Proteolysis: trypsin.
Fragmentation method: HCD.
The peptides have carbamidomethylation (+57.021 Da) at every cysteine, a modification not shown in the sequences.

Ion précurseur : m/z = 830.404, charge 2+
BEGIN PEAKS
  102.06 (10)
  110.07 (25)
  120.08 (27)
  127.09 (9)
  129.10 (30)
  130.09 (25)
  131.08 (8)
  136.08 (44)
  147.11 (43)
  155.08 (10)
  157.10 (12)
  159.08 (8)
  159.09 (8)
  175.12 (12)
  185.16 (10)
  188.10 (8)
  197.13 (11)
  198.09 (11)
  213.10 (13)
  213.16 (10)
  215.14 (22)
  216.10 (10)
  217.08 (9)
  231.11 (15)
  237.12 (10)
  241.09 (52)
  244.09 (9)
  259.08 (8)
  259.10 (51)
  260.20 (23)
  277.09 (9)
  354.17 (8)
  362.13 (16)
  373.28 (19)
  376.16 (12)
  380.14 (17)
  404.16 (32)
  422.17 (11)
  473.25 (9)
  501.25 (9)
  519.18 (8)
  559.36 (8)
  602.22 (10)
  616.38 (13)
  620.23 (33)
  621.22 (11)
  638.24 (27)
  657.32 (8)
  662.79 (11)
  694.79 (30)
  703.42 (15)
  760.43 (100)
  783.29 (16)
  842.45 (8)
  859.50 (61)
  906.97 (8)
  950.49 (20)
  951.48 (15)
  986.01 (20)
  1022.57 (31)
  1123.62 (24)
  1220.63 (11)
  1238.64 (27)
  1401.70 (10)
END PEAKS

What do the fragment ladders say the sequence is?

A neutral mass of 1658.793 Da follows from the precursor at m/z 830.404 with charge 2+.

y series, read from the C-terminus, beginning at water plus a proton (19.018):
y1 147.11: +128.09 = K
y2 260.20: +113.09 = L/I
y3 373.28: +113.08 = L/I
y4 559.36: +186.08 = W
y5 616.38: +57.02 = G
y6 703.42: +87.04 = S
y7 760.43: +57.01 = G
y8 859.50: +99.07 = V
y9 1022.57: +163.07 = Y
y10 1123.62: +101.05 = T
y11 1238.64: +115.02 = D
y12 1401.70: +163.06 = Y
From the last y ion up to MH+: 258.10 = maybe E + E

b ladder, starting at 1.007 for a proton, read from the N-terminus:
b(n) 259.10: +258.09 = maybe E + E
b(n) 422.17: +163.07 = Y
b(n) 638.24: +216.07 = a gap that may be D + T, or E + S (this step gives no order)

Putting the steps together: [gap 258.09]YDTYVGSGWLLK. This is not a full sequence. Any L could be I.

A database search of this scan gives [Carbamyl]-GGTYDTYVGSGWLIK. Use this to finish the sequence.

258.09: [Carbamyl]-GGT, 258.096 by calculation
Whole peptide: calculated 1658.794 Da, measured 1658.793.

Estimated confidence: 0.99
Ions assigned: {"y1-H2O": 129.10, "y1-NH3": 130.09, "internal-GT-CO": 131.08, "Imm-Y": 136.08, "y1": 147.11, "internal-VG": 157.10, "internal-GT": 159.08, "Imm-W": 159.09, "internal-DT": 217.08, "a3": 231.11, "b3-H2O": 241.09, "b3": 259.10, "y2": 260.20, "internal-TYD-H2O": 362.13, "y3": 373.28, "internal-TYD": 380.14, "b4-H2O": 404.16, "b4": 422.17, "b5-H2O": 519.18, "y4": 559.36, "y5": 616.38, "b6-H2O": 620.23, "b6": 638.24, "y6": 703.42, "y7": 760.43, "b7-H2O": 783.29, "y8": 859.50, "y9": 1022.57, "y10": 1123.62, "y11-H2O": 1220.63, "y11": 1238.64, "y12": 1401.70}